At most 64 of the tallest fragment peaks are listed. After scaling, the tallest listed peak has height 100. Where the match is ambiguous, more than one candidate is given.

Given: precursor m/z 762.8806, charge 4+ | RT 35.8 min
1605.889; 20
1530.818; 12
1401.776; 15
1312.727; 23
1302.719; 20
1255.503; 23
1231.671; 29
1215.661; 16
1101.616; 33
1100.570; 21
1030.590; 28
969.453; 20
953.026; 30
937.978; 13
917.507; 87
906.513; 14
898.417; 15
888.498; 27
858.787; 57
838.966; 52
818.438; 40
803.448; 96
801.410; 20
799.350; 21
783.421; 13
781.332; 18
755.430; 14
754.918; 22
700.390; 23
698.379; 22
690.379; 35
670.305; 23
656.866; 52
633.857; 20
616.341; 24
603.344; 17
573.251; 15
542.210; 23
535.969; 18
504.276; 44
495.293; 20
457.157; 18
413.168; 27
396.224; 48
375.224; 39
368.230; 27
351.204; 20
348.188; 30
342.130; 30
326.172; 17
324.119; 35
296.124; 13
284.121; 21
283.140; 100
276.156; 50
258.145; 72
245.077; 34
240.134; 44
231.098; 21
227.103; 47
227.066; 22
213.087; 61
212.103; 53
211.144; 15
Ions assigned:
276.156	y(2) +EK
375.224	y(3) +V
603.344	y(5) +VE
700.390	y(6) +P
633.857	y(11) 2+
698.379	y(12) 2+ +E
754.918	y(13) 2+ +L
1605.889	y(14) +P
803.448	y(14) 2+
535.969	y(14) 3+
838.966	y(15) 2+ +A
888.498	y(16) 2+ +V
953.026	y(17) 2+ +E
783.421	y(21) 3+
858.787	y(23) 3+ +PE
231.098	b(2) +ET
258.145	y(2)-H2O
213.087	b(2)-H2O
342.130	b(3)-H2O
457.157	b(4)-H2O
1255.503	b(11)-H2O
326.172	internal PVE
413.168	internal PEGE
542.210	internal PEGEE
670.305	internal PEGEEK
Likeliest peptide: ETEDPEGEEKEVAPLEAERPLPVEVEK (99%)
Formula: C131H210N32O51
Matched intensity: 41%
Backbone bonds with an ion: 14 of 26
Protein match: PWWP domain-containing protein (HDGF, A0ABI7X5Q9)
Position in protein: 214-240
Protein's organism: Felis catus
Order not fixed by the main ion series: E1-T2, E3-D4, P5-E6, G7-K10, A17-L21, V23-E24, E26-K27
Further peaks fit a co-eluting peptide: VLPNAIVQSVGVSGGK, charge 2, m/z 762.94; its peaks: y(4) 348.188, b(5) 495.293, y(6) 504.276, y(8) 690.379, y(9) 818.438, y(10) 917.507, y(11) 1030.590, y(14) 1312.727

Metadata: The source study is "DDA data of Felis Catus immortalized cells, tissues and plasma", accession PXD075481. Sample origin: Felis catus. Experimental condition: material: brain tissue; health: healthy. Protease used: trypsin. Recorded with HCD fragmentation (instrument: Q Exactive HF).